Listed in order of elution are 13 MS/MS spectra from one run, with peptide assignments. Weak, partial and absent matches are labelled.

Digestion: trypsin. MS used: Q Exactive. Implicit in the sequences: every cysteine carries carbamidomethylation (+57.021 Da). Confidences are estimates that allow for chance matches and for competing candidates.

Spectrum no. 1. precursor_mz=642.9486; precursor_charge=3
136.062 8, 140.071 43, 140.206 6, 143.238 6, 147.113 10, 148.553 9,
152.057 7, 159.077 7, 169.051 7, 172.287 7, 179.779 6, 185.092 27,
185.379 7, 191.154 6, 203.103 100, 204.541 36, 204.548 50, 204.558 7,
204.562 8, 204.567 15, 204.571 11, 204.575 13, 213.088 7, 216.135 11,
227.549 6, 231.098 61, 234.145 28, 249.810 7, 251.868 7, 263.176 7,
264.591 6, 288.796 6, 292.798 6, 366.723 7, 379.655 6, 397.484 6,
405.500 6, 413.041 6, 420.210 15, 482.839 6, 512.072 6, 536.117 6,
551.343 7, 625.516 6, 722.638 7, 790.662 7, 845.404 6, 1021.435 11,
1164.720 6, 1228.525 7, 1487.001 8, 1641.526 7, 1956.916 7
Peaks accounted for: no ion series assigned
Best candidate: no peptide assigned

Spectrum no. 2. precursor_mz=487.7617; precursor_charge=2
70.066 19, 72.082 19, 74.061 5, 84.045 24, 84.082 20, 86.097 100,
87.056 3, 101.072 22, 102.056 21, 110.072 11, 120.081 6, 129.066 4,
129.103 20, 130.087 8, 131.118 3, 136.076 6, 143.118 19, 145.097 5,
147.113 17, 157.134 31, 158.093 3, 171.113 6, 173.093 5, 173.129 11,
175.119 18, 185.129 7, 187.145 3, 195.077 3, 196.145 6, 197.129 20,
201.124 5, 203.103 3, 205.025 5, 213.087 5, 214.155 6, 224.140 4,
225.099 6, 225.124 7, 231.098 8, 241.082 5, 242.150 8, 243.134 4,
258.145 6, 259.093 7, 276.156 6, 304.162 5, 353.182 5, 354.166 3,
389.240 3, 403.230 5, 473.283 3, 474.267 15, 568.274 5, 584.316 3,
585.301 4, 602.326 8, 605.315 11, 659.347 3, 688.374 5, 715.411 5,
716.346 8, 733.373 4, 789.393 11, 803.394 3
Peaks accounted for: 147.113 (y1), 276.156 (y2), 389.240 (y3), 605.315 (y5), 733.373 (y6), 242.150 (b2), 129.103 (y1-18), 130.087 (y1-17), 258.145 (y2-18), 716.346 (y6-17), 224.140 (b2-18), 225.124 (b2-17), 353.182 (b3-17), 568.274 (b5-18), 101.072 (a1), 214.155 (a2), 84.045 (imm E-18), 84.082 (imm K-17), 86.097 (imm L/I), 102.056 (imm E)
Best candidate: QLQSELEK
P(correct): 90%

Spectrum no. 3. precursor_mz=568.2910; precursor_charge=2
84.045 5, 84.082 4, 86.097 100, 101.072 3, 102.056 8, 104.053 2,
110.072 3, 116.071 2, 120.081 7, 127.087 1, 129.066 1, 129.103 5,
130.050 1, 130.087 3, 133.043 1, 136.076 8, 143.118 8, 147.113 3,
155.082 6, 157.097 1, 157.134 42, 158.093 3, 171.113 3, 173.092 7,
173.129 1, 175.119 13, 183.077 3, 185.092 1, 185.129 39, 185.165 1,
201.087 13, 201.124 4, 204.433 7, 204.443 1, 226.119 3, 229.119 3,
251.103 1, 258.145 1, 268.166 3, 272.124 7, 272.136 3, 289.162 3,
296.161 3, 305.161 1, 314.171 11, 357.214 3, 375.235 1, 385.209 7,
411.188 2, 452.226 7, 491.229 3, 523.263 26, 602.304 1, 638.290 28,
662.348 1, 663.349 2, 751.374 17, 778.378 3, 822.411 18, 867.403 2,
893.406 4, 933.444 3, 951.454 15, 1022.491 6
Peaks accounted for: no ion series assigned
Best candidate: no peptide assigned

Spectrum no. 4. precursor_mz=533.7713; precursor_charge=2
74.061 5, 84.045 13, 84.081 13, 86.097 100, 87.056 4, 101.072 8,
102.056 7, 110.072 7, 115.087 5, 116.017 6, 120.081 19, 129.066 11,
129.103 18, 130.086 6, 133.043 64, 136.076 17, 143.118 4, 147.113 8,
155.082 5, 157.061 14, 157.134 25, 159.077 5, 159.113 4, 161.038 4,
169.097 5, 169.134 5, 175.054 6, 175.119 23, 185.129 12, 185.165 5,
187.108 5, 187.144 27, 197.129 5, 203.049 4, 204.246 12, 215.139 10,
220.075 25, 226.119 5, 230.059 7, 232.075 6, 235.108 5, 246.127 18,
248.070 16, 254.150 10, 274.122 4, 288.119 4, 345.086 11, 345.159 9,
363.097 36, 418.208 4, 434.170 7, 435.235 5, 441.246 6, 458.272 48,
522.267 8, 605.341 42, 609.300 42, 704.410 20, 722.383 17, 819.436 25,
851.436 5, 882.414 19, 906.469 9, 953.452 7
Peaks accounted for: 175.119 (y1), 435.235 (y3), 522.267 (y4), 609.300 (y5), 722.383 (y6), 882.414 (y7), 953.452 (y8), 185.129 (b2), 345.159 (b3), 418.208 (y3-17), 157.134 (a2), 86.097 (imm L/I), 133.043 (imm C(cam)), 136.076 (imm Y)
Best candidate: LACLSSPYR
P(correct): 98%
Probable co-eluting peptide: CSDVFPVSR/2 at m/z 533.75, with 248.070 (b2), 363.097 (b3), 458.272 (y4), 605.341 (y5), 704.410 (y6), 819.436 (y7), 906.469 (y8)

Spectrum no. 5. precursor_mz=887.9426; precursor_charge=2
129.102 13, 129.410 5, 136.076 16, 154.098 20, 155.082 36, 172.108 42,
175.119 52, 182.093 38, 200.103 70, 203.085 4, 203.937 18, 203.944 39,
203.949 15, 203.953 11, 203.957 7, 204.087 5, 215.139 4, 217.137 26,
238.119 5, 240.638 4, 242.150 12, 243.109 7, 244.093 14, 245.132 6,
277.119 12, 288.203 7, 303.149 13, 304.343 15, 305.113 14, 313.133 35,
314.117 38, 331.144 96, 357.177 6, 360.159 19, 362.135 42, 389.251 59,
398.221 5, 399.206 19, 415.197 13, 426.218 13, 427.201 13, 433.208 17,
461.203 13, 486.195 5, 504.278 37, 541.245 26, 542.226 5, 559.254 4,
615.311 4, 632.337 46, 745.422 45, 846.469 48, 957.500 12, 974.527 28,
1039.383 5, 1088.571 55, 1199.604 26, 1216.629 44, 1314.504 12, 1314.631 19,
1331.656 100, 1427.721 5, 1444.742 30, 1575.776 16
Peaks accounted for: 175.119 (y1), 288.203 (y2), 389.251 (y3), 504.278 (y4), 632.337 (y5), 745.422 (y6), 846.469 (y7), 974.527 (y8), 1088.571 (y9), 1216.629 (y10), 1331.656 (y11), 1444.742 (y12), 1575.776 (y13), 200.103 (b2), 331.144 (b3), 559.254 (b5), 615.311 (y5-17), 957.500 (y8-17), 1199.604 (y10-17), 1314.631 (y11-17), 1427.721 (y12-17), 182.093 (b2-18), 313.133 (b3-18), 314.117 (b3-17), 426.218 (b4-18), 427.201 (b4-17), 541.245 (b5-18), 542.226 (b5-17), 172.108 (a2), 303.149 (a3), 203.085 (internal-AM), 215.139 (internal-TL), 217.137 (internal-MI-28), 242.150 (internal-LQ), 243.109 (internal-QN), 244.093 (internal-DQ), 245.132 (internal-MI), 357.177 (internal-IDQ), 360.159 (internal-MID), 486.195 (internal-DQNQ)
Best candidate: QAMIDQNQTLQDTIR
P(correct): 99%

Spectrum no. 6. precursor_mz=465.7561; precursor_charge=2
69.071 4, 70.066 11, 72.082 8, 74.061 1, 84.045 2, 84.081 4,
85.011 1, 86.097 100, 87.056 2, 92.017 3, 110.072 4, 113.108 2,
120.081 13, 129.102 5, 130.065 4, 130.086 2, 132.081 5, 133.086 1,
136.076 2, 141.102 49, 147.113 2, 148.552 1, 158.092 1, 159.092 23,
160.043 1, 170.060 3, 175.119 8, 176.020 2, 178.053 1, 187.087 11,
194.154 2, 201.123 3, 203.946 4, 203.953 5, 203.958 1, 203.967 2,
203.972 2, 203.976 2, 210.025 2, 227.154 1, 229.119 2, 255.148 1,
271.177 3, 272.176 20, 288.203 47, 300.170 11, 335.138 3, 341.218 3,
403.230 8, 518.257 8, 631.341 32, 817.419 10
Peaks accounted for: 175.119 (y1), 288.203 (y2), 403.230 (y3), 518.257 (y4), 631.341 (y5), 817.419 (y6), 300.170 (b2), 158.092 (y1-17), 271.177 (y2-17), 272.176 (a2), 201.123 (internal-ID-28), 229.119 (internal-ID), 86.097 (imm L/I), 159.092 (imm W)
Best candidate: IWIDDLR
P(correct): 95%

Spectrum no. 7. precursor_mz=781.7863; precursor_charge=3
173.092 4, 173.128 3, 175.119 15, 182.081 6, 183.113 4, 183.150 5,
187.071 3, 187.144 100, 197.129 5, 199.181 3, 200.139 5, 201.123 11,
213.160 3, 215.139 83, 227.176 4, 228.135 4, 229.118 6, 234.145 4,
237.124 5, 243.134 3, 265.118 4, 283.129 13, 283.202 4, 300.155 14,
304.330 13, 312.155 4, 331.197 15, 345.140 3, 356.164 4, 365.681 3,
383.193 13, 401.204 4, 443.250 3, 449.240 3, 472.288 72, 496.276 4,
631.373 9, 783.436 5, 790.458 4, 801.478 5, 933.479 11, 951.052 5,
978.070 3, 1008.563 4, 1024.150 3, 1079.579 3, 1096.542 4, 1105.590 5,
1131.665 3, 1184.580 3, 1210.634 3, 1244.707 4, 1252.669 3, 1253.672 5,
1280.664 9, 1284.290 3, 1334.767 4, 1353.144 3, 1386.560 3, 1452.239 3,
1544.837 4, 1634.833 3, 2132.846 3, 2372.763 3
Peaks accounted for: 175.119 (y1), 472.288 (y4), 783.436 (y7), 631.373 (y11^2+), 801.478 (y14^2+), 951.052 (y17^2+), 1008.563 (y18^2+), 215.139 (b2), 443.250 (b4), 228.135 (y4-17^2+), 1244.707 (y11-17), 197.129 (b2-18), 496.276 (b5-18), 187.144 (a2), 187.071 (internal-DA), 199.181 (internal-LI-28), 201.123 (internal-ID-28), 227.176 (internal-LI), 229.118 (internal-ID), 300.155 (internal-IDA), 312.155 (internal-PVD)
Best candidate: TLIDALDNIIPPKRPVDSPLR
P(correct): 90%

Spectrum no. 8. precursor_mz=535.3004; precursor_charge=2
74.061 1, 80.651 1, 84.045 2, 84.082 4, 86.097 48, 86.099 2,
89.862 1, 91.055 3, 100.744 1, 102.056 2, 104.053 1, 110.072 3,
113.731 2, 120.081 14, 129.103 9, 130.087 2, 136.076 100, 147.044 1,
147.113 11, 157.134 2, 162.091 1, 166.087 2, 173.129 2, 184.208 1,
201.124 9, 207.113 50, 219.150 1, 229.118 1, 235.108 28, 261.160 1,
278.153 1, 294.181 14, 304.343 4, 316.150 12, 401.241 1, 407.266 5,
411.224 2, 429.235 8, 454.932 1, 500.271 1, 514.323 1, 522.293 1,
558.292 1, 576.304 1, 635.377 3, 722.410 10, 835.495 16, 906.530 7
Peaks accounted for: 147.113 (y1), 294.181 (y2), 407.266 (y3), 522.293 (y4), 635.377 (y5), 722.410 (y6), 835.495 (y7), 906.530 (y8), 235.108 (b2), 129.103 (y1-18), 130.087 (y1-17), 207.113 (a2), 173.129 (internal-LS-28), 201.124 (internal-LS), 229.118 (internal-LD), 261.160 (internal-IF), 316.150 (internal-SLD), 429.235 (internal-LSLD), 84.082 (imm K-17), 86.097 (imm L/I), 120.081 (imm F), 136.076 (imm Y)
Best candidate: YALSLDIFK
P(correct): 99%

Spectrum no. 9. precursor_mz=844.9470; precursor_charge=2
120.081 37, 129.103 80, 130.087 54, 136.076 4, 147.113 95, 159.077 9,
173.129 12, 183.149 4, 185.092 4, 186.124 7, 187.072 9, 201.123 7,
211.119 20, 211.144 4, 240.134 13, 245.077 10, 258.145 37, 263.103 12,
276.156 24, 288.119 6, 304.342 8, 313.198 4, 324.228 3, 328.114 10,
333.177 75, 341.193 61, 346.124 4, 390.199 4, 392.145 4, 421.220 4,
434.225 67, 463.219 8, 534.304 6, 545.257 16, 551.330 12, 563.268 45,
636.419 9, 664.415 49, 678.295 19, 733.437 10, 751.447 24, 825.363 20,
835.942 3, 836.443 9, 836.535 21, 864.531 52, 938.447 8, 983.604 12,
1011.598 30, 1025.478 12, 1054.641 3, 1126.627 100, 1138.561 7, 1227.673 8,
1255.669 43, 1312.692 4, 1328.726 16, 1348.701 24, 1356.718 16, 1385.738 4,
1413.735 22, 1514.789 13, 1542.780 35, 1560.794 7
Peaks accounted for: 147.113 (y1), 276.156 (y2), 333.177 (y3), 434.225 (y4), 563.268 (y5), 678.295 (y6), 825.363 (y7), 938.447 (y8), 1025.478 (y9), 1138.561 (y10), 1348.701 (y12), 185.092 (b2), 341.193 (b3), 551.330 (b5), 664.415 (b6), 751.447 (b7), 864.531 (b8), 1011.598 (b9), 1126.627 (b10), 1255.669 (b11), 1356.718 (b12), 1413.735 (b13), 1542.780 (b14), 129.103 (y1-18), 130.087 (y1-17), 258.145 (y2-18), 545.257 (y5-18), 421.220 (b4-17), 534.304 (b5-17), 733.437 (b7-18), 313.198 (a3), 636.419 (a6), 836.535 (a8), 983.604 (a9), 1227.673 (a11), 1328.726 (a12), 1385.738 (a13), 1514.789 (a14), 835.942 (parent-18^2+), 159.077 (internal-TG), 173.129 (internal-IS-28), 183.149 (internal-PL-28), 187.072 (internal-GE), 201.123 (internal-IS), 211.144 (internal-PL), 245.077 (internal-DE), 263.103 (internal-FD), 288.119 (internal-ETG), 324.228 (internal-PLI), 328.114 (internal-DET-18), 346.124 (internal-DET), 392.145 (internal-FDE), 463.219 (internal-SIFD), 120.081 (imm F)
Best candidate: (+42.01)-AARPLISIFDETGEK
P(correct): 99%

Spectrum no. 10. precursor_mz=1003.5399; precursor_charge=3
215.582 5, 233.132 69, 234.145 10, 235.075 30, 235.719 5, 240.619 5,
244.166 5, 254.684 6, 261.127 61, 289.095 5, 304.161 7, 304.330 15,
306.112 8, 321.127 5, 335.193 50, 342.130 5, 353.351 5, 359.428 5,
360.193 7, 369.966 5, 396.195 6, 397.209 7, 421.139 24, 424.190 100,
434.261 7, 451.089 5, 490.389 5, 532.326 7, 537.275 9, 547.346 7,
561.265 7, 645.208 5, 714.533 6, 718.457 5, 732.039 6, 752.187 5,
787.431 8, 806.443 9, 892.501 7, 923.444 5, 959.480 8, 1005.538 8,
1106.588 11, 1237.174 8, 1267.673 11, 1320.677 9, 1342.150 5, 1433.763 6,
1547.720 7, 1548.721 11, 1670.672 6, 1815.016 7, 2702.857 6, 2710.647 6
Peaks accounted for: 234.145 (y2), 335.193 (y3), 434.261 (y4), 547.346 (y5), 806.443 (y7), 1005.538 (y9), 1106.588 (y10), 1320.677 (y12), 1433.763 (y13), 261.127 (b2), 424.190 (b3), 537.275 (b4), 360.193 (b3-64), 233.132 (a2), 396.195 (a3)
Best candidate: M(+15.99)IYLPVNRPISAGFLDVTAQMQLVTSK
P(correct): 90%

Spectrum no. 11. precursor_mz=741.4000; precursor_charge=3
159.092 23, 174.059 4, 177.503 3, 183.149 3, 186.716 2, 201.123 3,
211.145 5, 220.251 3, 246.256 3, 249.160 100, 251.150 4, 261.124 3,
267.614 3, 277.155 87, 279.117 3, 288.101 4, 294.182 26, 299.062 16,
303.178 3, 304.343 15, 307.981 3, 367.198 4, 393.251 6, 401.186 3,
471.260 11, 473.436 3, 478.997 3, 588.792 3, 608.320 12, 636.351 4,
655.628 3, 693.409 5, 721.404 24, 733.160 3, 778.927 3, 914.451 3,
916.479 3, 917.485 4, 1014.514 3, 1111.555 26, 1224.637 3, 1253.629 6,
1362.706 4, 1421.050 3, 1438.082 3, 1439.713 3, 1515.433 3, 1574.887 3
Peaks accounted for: 294.182 (y2), 393.251 (y3), 636.351 (y5), 1014.514 (y8), 1111.555 (y9), 1224.637 (y10), 916.479 (y15^2+), 277.155 (b2), 249.160 (a2), 183.149 (internal-IP-28), 211.145 (internal-IP), 251.150 (internal-LH), 261.124 (internal-PY), 471.260 (internal-YIPP), 608.320 (internal-PPYLH), 721.404 (internal-PPYLHL), 159.092 (imm W)
Best candidate: IYIPPYLHLPSQYGWVFK isolated at M+1
P(correct): 90%

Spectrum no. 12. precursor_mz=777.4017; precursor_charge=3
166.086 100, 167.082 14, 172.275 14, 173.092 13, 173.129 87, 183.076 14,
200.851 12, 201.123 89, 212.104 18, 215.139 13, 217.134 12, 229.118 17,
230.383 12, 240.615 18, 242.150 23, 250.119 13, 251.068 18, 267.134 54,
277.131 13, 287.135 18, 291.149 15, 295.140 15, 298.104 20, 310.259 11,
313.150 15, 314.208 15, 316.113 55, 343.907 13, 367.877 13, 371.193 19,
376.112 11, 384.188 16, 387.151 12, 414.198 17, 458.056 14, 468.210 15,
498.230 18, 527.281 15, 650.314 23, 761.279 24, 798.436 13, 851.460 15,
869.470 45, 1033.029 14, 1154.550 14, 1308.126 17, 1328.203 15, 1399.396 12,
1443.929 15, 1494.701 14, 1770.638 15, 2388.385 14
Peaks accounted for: no ion series assigned
Best candidate: no peptide assigned

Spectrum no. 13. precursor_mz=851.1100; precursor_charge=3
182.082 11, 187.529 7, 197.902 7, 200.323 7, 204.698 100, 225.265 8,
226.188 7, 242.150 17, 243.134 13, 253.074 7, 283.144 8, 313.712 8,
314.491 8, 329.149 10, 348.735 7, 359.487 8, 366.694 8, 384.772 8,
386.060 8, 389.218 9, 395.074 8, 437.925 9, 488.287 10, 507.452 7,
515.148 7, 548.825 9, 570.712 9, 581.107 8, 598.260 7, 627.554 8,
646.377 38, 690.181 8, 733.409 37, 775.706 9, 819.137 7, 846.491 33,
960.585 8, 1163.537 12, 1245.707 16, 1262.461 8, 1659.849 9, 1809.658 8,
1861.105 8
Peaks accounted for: no ion series assigned
Best candidate: no reliable match